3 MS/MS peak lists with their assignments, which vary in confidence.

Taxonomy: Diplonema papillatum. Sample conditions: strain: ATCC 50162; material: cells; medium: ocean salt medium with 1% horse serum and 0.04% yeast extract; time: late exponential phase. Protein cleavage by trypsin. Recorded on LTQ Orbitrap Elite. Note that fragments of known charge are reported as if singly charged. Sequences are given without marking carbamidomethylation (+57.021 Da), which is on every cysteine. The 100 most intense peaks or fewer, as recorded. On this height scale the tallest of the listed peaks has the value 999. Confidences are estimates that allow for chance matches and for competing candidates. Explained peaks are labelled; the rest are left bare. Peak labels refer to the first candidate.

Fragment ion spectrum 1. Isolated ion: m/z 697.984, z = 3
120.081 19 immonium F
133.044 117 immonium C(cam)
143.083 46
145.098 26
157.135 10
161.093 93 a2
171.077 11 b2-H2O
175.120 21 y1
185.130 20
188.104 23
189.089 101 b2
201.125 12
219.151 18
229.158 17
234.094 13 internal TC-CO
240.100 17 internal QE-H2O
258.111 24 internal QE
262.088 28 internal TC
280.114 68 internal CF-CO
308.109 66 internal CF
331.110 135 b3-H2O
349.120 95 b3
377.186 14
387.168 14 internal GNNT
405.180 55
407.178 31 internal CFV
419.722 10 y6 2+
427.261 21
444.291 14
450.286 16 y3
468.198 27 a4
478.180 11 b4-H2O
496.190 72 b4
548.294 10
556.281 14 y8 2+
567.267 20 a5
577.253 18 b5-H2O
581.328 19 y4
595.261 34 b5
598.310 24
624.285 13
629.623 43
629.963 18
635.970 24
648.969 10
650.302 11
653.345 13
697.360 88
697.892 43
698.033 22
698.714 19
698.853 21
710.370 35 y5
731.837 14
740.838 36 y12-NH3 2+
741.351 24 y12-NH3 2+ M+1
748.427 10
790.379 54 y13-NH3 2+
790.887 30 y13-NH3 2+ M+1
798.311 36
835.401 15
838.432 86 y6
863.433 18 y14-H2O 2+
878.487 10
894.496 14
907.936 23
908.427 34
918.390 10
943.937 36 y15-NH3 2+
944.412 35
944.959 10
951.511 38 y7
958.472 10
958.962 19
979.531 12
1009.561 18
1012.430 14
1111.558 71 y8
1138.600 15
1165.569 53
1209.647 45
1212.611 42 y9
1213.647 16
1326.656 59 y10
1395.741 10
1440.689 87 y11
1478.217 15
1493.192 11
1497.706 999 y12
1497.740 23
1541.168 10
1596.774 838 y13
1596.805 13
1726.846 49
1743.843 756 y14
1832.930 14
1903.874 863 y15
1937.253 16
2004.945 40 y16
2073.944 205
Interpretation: STCFVGNNTCIQEMFKR
Match confidence: 99%
Termini: one end was not made by the enzyme

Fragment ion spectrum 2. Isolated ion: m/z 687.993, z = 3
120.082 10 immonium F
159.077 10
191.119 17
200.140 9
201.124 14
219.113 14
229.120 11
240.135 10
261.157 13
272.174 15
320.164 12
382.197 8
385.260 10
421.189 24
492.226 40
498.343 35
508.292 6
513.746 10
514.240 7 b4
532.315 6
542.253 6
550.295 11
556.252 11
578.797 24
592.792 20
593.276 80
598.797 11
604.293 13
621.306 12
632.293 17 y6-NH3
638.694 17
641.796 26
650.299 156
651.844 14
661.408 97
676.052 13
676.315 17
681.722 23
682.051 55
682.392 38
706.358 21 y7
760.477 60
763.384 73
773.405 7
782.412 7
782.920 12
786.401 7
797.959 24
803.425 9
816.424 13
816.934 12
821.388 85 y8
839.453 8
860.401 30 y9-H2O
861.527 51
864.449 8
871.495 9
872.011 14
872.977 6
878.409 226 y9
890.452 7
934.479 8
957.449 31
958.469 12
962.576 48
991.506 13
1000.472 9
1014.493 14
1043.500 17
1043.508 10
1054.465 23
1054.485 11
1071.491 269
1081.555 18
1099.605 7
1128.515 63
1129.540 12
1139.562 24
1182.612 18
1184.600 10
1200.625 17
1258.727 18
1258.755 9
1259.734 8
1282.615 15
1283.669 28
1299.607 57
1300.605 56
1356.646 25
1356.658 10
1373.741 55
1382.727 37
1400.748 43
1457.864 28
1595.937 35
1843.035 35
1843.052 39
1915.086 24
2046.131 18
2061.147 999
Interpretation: MPERYVYPFGDGKSDGDK via the M+1 peak
Match confidence: 60%

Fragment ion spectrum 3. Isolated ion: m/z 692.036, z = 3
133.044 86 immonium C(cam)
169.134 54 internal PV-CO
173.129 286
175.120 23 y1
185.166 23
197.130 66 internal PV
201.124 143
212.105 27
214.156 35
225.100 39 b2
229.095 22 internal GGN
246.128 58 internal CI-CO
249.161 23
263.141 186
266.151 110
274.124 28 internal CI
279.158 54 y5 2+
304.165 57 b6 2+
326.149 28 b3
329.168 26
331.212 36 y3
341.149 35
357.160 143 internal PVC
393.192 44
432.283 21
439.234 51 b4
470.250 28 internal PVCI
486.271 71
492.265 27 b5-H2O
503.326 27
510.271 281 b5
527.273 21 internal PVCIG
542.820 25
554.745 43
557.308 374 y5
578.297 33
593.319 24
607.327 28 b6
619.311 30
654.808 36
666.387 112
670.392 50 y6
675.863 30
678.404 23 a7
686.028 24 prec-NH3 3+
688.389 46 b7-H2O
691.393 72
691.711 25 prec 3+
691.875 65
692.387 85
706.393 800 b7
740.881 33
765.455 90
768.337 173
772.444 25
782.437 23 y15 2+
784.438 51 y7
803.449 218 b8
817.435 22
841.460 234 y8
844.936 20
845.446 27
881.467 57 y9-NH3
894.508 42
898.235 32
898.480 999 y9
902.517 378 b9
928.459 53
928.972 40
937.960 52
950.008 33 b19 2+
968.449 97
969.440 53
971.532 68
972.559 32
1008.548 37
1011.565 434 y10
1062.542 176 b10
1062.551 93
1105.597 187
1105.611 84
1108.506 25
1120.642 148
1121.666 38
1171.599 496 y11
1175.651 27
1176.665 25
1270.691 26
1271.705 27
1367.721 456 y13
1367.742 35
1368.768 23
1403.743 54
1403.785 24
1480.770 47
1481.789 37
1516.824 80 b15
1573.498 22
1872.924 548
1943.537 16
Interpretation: SHTLAPVPVCIGGNLPEGVR via the M+1 peak
Match confidence: 99%